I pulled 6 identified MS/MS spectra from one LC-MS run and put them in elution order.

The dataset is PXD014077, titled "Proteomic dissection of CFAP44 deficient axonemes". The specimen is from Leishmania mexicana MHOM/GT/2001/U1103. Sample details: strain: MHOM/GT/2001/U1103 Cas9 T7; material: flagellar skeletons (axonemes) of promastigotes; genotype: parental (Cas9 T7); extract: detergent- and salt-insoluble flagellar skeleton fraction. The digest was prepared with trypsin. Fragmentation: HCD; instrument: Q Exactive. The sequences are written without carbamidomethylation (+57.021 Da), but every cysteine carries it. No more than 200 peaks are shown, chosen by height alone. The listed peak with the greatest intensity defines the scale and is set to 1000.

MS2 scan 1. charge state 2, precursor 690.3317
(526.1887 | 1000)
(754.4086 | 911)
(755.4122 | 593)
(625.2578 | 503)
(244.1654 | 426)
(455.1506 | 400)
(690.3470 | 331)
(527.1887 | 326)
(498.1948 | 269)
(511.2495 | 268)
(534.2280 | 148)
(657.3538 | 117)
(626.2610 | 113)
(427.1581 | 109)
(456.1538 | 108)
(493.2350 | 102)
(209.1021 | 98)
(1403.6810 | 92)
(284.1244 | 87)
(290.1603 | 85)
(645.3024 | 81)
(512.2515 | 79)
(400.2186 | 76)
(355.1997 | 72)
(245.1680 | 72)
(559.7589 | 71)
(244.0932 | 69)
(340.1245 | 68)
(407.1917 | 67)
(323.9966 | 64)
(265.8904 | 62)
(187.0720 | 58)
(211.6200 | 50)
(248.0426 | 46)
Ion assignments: y2 +PK at 244.1654; y6 at 657.3538; y7 +P at 754.4086; b4 at 455.1506; b5 +A at 526.1887; b6 +V at 625.2578; y3-NH3 at 355.1997; a4 at 427.1581; a5 at 498.1948; internal HA at 209.1021; internal SDH at 340.1245; internal PPSTQ at 511.2495; y2 isotope at 245.1680; b4 isotope at 456.1538; internal PPSTQ isotope at 512.2515; b5 isotope at 527.1887; b6 isotope at 626.2610; y7 isotope at 755.4122
Sequences that fit:
1) DSDHAVPPSTQPK isolated at M+1, probability 0.90
Elemental formula: C58H91N17O22 | Cleavages seen: 5 of 12 | Protein: Uncharacterized protein (LMXM_31_0380, E9B2F9)

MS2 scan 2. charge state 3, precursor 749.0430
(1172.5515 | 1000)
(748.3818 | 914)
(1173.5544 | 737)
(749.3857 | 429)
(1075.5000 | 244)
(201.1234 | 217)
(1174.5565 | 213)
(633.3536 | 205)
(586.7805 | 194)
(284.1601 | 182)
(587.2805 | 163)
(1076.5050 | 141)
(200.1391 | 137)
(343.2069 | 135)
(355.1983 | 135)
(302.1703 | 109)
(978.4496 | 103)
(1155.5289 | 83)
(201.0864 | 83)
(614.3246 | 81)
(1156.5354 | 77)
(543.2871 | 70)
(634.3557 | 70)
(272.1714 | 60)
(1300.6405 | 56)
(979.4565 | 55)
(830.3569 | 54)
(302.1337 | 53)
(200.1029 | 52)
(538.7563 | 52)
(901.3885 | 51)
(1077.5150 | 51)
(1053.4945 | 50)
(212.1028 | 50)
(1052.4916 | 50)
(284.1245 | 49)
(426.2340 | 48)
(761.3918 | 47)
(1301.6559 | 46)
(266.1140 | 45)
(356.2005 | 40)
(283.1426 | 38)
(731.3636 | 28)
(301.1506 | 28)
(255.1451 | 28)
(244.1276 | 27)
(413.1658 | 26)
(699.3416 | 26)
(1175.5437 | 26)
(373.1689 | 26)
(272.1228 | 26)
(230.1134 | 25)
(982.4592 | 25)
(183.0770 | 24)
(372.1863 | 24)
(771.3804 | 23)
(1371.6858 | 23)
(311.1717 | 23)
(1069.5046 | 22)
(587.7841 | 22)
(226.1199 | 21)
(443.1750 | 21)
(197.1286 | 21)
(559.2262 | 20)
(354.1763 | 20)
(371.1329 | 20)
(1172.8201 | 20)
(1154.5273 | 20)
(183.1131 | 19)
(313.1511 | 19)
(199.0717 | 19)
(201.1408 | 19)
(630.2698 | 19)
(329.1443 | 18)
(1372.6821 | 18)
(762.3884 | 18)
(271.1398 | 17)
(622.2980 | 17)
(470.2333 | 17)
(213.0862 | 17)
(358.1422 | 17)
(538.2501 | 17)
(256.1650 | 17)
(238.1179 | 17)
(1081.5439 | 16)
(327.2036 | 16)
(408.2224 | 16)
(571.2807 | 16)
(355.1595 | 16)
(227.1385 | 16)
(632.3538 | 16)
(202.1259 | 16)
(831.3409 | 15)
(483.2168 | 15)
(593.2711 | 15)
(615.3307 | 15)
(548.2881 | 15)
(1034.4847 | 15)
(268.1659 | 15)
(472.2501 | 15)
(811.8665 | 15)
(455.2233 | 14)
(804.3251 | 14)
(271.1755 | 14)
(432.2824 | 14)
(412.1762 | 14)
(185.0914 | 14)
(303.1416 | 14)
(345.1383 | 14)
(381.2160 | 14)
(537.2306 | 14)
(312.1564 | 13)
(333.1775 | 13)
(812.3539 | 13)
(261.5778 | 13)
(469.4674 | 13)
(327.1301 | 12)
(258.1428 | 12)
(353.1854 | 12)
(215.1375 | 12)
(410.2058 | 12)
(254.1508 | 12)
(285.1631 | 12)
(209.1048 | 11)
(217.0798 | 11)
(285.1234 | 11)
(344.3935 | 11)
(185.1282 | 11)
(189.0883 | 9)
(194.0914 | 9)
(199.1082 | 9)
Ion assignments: y2 +PR at 272.1714; y3 +A at 343.2069; y4 +E at 472.2501; y5 +A at 543.2871; y6 +A at 614.3246; y7 +F at 761.3918; y9 +GC at 978.4496; y10 +P at 1075.5000; y10++ at 538.2501; y11 +P at 1172.5515; y11++ at 586.7805; y12 +K at 1300.6405; y13 +A at 1371.6858; b2 +SL at 201.1234; b3 +T at 302.1703; y2-NH3 at 255.1451; y4-NH3 at 455.2233; y11-H2O at 1154.5273; y11-NH3 at 1155.5289; b2-H2O at 183.1131; b3-H2O at 284.1601; b4-H2O at 355.1983; b5-H2O at 426.2340; internal AE-H2O at 183.0770; internal LT-H2O at 197.1286; internal AQ at 200.1029; internal AK at 200.1391; internal AE at 201.0864; internal QT-H2O at 212.1028; internal LT at 215.1375; internal TAA-H2O at 226.1199; internal QT at 230.1134; internal TAA at 244.1276; internal AAQ at 271.1398; internal AEA at 272.1228; internal TAE-H2O at 284.1245; internal AQT at 301.1506; internal TAE at 302.1337; internal TAAQ at 372.1863; internal TAEA at 373.1689; internal PPGCFA at 630.2698; internal AK isotope at 201.1408; b2 isotope at 202.1259; b3-H2O isotope at 285.1631; b4-H2O isotope at 356.2005; y10++ isotope at 538.7563; y11++ isotope at 587.2805; y11++ 2nd isotope at 587.7841; y6 isotope at 615.3307; y7 isotope at 762.3884; y9 isotope at 979.4565; y10 isotope at 1076.5050; y10 2nd isotope at 1077.5150; y11-NH3 isotope at 1156.5354; y11 isotope at 1173.5544; y11 2nd isotope at 1174.5565; y13 isotope at 1372.6821
Sequences that fit:
1) SLTAAQTAEAKPPGCFAAEAPR isolated at M+1, probability 0.99
Elemental formula: C96H154N28O32S | Cleavages seen: 13 of 21 | Protein: Uncharacterized protein (LMXM_33_1420, E9B4W7)

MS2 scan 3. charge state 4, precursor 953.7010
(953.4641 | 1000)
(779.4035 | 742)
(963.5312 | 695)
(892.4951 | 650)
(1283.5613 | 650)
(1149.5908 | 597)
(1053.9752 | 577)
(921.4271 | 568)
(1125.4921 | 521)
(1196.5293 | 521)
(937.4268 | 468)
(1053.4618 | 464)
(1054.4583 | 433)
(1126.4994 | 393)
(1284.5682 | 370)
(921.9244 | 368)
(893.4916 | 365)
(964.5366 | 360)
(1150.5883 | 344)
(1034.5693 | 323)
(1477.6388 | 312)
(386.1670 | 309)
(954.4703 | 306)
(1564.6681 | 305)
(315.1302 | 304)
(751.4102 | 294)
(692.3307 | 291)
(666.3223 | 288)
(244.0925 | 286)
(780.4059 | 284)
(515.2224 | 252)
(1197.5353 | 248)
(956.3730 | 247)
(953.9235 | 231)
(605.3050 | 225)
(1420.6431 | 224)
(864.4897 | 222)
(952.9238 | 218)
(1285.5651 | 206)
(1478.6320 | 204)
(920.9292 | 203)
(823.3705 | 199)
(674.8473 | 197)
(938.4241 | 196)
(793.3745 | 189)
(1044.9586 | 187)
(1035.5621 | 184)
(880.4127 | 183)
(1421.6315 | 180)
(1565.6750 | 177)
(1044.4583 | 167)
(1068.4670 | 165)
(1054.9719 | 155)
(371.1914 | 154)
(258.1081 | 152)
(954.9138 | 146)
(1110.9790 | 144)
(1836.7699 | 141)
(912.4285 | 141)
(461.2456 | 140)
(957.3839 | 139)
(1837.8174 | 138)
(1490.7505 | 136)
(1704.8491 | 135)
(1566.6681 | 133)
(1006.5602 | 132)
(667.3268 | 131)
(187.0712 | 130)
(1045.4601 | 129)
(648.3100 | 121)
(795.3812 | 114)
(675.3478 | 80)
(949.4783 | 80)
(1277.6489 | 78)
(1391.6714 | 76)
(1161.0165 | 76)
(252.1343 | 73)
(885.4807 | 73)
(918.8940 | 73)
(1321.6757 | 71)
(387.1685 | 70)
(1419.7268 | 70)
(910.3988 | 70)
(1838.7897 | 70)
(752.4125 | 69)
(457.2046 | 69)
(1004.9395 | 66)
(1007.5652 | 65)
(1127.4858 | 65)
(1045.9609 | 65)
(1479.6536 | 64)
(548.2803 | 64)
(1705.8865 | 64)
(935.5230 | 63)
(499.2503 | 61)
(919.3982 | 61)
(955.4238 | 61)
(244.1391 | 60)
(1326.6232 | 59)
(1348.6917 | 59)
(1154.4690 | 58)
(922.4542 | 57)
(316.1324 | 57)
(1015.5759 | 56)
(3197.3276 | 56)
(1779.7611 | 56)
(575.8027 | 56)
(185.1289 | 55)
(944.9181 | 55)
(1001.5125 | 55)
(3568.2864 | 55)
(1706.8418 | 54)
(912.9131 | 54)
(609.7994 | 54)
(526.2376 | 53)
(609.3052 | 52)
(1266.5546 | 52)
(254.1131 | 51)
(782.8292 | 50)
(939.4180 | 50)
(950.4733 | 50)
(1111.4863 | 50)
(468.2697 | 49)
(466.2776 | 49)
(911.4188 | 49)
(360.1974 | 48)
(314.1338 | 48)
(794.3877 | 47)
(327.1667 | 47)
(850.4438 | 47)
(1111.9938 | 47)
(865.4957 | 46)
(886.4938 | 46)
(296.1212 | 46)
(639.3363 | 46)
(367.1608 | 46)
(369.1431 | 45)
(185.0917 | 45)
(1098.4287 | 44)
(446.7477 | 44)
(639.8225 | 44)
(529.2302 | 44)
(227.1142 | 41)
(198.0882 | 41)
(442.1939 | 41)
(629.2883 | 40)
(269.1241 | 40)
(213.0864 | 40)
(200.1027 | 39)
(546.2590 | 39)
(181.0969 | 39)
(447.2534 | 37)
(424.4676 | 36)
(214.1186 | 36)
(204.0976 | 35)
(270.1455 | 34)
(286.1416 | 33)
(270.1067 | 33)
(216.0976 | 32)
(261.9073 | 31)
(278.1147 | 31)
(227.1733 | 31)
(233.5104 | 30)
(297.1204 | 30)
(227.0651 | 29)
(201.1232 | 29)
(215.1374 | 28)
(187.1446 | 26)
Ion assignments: y3 +ANR at 360.1974; y4 +T at 461.2456; y5 +S at 548.2803; y6 +G at 605.3050; y7 +S at 692.3307; y8 +T at 793.3745; y9 +S at 880.4127; y10 +G at 937.4268; y11 +M at 1068.4670; y12 +G at 1125.4921; y13 +A at 1196.5293; y14 +S at 1283.5613; y15 +H at 1420.6431; y16 +G at 1477.6388; y17 +S at 1564.6681; y17++ at 782.8292; y19 +SQ at 1779.7611; y20 +G at 1836.7699; y20++ at 918.8940; y22++ +TA at 1004.9395; y23++ +P at 1053.4618; y24++ +D at 1110.9790; b2 +SR at 244.1391; b6 at 666.3223; b7 +I at 779.4035; b8 +L at 892.4951; b8++ at 446.7477; b9 +A at 963.5312; b10 +A at 1034.5693; b11 +D at 1149.5908; b12 +Q at 1277.6489; b12++ at 639.3363; b13 +A at 1348.6917; b13++ at 674.8473; b14 +A at 1419.7268; b15 +A at 1490.7505; b17 +VD at 1704.8491; y11-NH3++ at 526.2376; y14-NH3 at 1266.5546; y20-NH3++ at 910.3988; y23-H2O++ at 1044.4583; b2-NH3 at 227.1142; b6-H2O at 648.3100; a7 at 751.4102; a8 at 864.4897; a9 at 935.5230; a10 at 1006.5602; internal DP-CO at 185.0917; internal LA at 185.1289; internal AD at 187.0712; internal TI-CO at 187.1446; internal SQ-H2O at 198.0882; internal QA at 200.1027; internal DP at 213.0864; internal AAA at 214.1186; internal TI at 215.1374; internal SQ at 216.0976; internal IL at 227.1733; internal DQ at 244.0925; internal PTA-H2O at 252.1343; internal AAD at 258.1081; internal PTA at 270.1455; internal AVD at 286.1416; internal DPT-H2O at 296.1212; internal DPT at 314.1338; internal ADQ at 315.1302; internal PTAG at 327.1667; internal LAAD at 371.1914; internal AADQ at 386.1670; internal ADQ isotope at 316.1324; internal AADQ isotope at 387.1685; b8++ isotope at 447.2534; b6 isotope at 667.3268; b13++ isotope at 675.3478; a7 isotope at 752.4125; b7 isotope at 780.4059; a8 isotope at 865.4957; b8 isotope at 893.4916; y20++ isotope at 919.3982; y10 isotope at 938.4241; b9 isotope at 964.5366; a10 isotope at 1007.5652; y23-H2O++ isotope at 1044.9586; y23-H2O++ 2nd isotope at 1045.4601; y23-H2O++ 3rd isotope at 1045.9609; y24++ isotope at 1111.4863; y24++ 2nd isotope at 1111.9938; y12 isotope at 1126.4994; b11 isotope at 1150.5883; y13 isotope at 1197.5353; y14 isotope at 1284.5682; y14 2nd isotope at 1285.5651; y16 isotope at 1478.6320; y17 isotope at 1565.6750; y17 2nd isotope at 1566.6681
Sequences that fit:
1) SRYGTTILAADQAAAVDPTAGSQSGHSAGMGSTSGSTANR isolated at M+2, probability 0.99
Elemental formula: C153H249N51O61S | Cleavages seen: 31 of 39 | Protein: Uncharacterized protein (LMXM_28_1180, E9AZT7)

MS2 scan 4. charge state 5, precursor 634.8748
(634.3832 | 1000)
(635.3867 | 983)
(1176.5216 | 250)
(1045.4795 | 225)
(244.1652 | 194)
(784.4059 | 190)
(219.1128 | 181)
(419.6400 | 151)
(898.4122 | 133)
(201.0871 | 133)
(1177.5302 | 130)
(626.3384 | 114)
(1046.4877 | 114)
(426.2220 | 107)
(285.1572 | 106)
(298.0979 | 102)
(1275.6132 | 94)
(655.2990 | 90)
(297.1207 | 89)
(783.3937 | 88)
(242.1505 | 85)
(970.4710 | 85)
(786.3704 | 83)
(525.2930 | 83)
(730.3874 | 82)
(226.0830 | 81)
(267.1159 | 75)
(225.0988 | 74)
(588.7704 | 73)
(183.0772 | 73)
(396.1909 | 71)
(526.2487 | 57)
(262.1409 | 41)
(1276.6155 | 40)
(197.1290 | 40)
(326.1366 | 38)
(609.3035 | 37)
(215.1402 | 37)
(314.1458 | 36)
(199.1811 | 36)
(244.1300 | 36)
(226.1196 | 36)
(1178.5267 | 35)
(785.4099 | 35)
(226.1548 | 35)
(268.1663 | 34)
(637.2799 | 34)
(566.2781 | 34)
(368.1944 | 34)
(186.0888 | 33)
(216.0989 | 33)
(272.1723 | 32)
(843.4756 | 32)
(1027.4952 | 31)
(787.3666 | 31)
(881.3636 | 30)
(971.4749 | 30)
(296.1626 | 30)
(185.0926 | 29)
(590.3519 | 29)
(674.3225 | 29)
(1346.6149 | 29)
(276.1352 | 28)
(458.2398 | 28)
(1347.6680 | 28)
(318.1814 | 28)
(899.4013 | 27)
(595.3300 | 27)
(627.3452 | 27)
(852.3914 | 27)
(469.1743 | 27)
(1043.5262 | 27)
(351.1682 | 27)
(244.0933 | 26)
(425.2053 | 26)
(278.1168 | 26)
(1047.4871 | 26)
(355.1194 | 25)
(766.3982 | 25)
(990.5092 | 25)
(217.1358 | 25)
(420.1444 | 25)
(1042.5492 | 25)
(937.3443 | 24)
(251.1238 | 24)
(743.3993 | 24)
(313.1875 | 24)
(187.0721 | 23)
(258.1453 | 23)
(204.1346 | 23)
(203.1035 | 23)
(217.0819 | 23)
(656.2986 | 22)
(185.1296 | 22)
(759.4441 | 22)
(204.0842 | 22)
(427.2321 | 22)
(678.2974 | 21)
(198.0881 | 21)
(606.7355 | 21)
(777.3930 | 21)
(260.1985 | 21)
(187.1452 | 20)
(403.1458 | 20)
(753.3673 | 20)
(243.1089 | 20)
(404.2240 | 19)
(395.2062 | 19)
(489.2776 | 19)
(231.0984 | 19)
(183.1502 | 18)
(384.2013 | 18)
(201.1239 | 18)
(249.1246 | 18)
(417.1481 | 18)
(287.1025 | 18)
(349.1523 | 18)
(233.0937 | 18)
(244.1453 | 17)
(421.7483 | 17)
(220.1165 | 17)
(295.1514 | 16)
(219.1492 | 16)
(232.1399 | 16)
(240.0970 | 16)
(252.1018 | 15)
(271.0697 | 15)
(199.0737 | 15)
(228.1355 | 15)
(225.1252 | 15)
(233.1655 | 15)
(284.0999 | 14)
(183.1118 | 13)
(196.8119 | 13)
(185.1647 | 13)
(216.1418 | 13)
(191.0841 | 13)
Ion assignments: y3 +NHR at 426.2220; y4 +V at 525.2930; y5 +T at 626.3384; y7 +GT at 784.4059; y7+++ at 262.1409; y9 +GE at 970.4710; b2 +HC at 298.0979; b5++ +HCN at 355.1194; b6++ +E at 419.6400; b7 +V at 937.3443; b7++ at 469.1743; b9++ +FQ at 606.7355; y2-NH3 at 295.1514; y7-H2O at 766.3982; b3-H2O at 417.1481; internal GEG-H2O at 226.0830; internal GEG at 244.0933; internal FAG at 276.1352; b6++ isotope at 420.1444; y5 isotope at 627.3452; y7 isotope at 785.4099; y9 isotope at 971.4749
Sequences that fit:
1) HCHCNEVFQLGDHTMDFAGEGTTVNHR isolated at M+1, probability 0.90
Elemental formula: C131H193N43O44S3 | Cleavages seen: 10 of 26 | Protein: Uncharacterized protein (LMXM_06_0270, E9AKQ5)

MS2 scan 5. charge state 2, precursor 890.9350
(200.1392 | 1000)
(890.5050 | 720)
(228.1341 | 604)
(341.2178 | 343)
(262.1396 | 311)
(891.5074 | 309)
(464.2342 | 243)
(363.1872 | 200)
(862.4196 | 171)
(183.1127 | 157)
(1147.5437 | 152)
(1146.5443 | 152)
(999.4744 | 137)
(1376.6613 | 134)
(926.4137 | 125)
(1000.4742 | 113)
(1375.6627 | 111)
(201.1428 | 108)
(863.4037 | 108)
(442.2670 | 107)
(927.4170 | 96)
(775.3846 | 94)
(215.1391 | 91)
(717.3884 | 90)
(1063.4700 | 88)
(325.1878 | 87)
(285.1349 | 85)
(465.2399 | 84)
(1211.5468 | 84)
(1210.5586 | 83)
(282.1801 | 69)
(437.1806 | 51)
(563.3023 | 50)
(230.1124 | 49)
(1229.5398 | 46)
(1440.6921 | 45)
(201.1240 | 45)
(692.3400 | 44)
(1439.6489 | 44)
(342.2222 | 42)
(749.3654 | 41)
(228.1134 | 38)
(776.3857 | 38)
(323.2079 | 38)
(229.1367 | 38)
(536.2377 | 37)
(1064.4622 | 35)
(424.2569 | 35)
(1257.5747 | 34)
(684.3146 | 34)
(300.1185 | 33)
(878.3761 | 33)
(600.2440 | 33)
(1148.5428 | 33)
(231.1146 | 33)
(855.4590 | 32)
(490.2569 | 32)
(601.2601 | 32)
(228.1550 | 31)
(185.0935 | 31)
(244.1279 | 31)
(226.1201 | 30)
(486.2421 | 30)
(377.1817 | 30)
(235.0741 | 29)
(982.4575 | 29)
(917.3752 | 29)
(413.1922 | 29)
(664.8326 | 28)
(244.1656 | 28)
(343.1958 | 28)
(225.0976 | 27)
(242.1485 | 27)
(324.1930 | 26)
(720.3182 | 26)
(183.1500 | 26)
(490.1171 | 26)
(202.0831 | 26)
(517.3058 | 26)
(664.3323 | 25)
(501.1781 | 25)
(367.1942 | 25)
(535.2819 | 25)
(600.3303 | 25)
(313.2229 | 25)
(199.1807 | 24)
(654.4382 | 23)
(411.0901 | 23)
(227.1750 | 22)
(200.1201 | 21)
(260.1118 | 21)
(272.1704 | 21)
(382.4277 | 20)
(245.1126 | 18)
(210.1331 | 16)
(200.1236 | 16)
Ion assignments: y2 +DK at 262.1396; y3 +T at 363.1872; y4 +T at 464.2342; y5 +V at 563.3023; y6 +E at 692.3400; y8 +SM(ox) at 926.4137; y9 +H at 1063.4700; y12 +TQF at 1439.6489; b2 +NL at 228.1341; b3 +L at 341.2178; b4 +T at 442.2670; b6 +QF at 717.3884; y2-H2O at 244.1279; y2-NH3 at 245.1126; y7-CH4SO at 775.3846; y8-CH4SO at 862.4196; y9-CH4SO at 999.4744; y10-CH4SO at 1146.5443; b3-H2O at 323.2079; b3-NH3 at 324.1930; b4-H2O at 424.2569; a2 at 200.1392; a3 at 313.2229; internal VT-H2O at 183.1127; internal LL-CO at 199.1807; internal VT at 201.1240; internal LT at 215.1391; internal HS at 225.0976; internal LL at 227.1750; internal TQ at 230.1124; internal SM(ox) at 235.0741; internal FH at 285.1349; internal LTQ-H2O at 325.1878; internal LTQ at 343.1958; internal TQF at 377.1817; internal QFH at 413.1922; internal HSM(ox)E at 501.1781; a2 isotope at 201.1428; b2 isotope at 229.1367; b3 isotope at 342.2222; y4 isotope at 465.2399; y7-CH4SO isotope at 776.3857; y8 isotope at 927.4170; y9-CH4SO isotope at 1000.4742; y10-CH4SO isotope at 1147.5437; y10-CH4SO 2nd isotope at 1148.5428
Sequences that fit:
1) NLLTQFHSM(ox)EVTTDK isolated at M+1, probability 0.99
Elemental formula: C76H122N20O27S | Cleavages seen: 10 of 14 | Protein: Small ribosomal subunit protein eS1 (LmxM_34_0400a_1, E8NHI0)

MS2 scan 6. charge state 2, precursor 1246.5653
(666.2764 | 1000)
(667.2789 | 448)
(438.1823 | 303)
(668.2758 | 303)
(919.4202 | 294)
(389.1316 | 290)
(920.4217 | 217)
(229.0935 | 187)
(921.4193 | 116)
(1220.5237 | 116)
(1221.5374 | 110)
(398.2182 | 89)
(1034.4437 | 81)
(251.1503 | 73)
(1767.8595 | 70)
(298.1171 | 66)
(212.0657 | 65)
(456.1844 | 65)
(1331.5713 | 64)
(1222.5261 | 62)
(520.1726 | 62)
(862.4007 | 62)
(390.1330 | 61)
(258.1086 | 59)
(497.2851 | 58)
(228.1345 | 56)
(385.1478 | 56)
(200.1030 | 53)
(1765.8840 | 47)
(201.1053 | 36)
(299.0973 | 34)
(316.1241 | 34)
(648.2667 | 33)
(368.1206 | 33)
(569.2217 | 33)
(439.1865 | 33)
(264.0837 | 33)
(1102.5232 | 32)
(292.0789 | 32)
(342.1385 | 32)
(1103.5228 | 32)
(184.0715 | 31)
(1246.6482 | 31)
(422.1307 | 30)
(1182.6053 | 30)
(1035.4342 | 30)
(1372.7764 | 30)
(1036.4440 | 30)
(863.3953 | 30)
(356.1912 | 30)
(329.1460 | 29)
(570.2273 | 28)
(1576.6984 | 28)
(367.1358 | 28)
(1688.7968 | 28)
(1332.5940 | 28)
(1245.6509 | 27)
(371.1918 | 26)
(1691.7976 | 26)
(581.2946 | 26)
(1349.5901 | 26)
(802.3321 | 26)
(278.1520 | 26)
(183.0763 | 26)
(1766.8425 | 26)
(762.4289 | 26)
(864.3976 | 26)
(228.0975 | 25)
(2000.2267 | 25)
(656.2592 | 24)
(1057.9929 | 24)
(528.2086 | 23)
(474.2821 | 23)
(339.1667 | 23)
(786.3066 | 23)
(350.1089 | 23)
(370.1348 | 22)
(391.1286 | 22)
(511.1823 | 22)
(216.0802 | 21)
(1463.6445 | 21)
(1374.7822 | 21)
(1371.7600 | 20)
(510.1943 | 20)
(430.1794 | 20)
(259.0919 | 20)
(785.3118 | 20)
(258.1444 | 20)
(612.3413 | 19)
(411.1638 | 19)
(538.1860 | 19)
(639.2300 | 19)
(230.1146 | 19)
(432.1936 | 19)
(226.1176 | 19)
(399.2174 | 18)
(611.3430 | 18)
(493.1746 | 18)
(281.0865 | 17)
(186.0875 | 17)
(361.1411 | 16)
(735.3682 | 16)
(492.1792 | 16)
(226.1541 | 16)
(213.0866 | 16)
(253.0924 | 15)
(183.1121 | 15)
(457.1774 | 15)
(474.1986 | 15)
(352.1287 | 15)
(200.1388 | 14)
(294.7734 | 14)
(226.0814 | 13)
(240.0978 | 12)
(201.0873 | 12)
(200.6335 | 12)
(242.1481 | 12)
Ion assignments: y2 +MK at 278.1520; y3 +C at 438.1823; y4 +M at 569.2217; y5 +P at 666.2764; y7 +PV at 862.4007; y8 +G at 919.4202; y9 +D at 1034.4437; y10 +W at 1220.5237; y14 at 1688.7968; b2 +NN at 229.0935; b3 +S at 316.1241; b5 +SA at 474.1986; b8 +AQE at 802.3321; y11-NH3 at 1331.5713; b2-NH3 at 212.0657; b3-H2O at 298.1171; b3-NH3 at 299.0973; b4-H2O at 385.1478; b5-H2O at 456.1844; b6-NH3 at 528.2086; b7-NH3 at 656.2592; b8-NH3 at 785.3118; internal AQ at 200.1030; internal IN-CO at 200.1388; internal IN at 228.1345; internal SAA at 230.1146; internal QE-H2O at 240.0978; internal LQ at 242.1481; internal QE at 258.1086; internal MC-CO at 264.0837; internal MC at 292.0789; internal AQE at 329.1460; internal NLQ at 356.1912; internal QEI at 371.1918; internal PMC at 389.1316; internal PMCM at 520.1726; internal PMC isotope at 390.1330; y3 isotope at 439.1865; y4 isotope at 570.2273; y5 isotope at 667.2789; y8 isotope at 920.4217; y8 2nd isotope at 921.4193; y10 isotope at 1221.5374
Sequences that fit:
1) NNSSAAQEINLQWDGPVPMCMK isolated at M+2, probability 0.85
2) NNSSAAQEIN(deam)LQWDGPVPMCMK isolated at M+1, probability 0.10
The 1 Da shift has two readings: isotope or deamidation.
Elemental formula: C104H164N30O35S3 | Cleavages seen: 12 of 21 | Protein: Paraflagellar rod component (LMXM_36_4230, E9ATK7)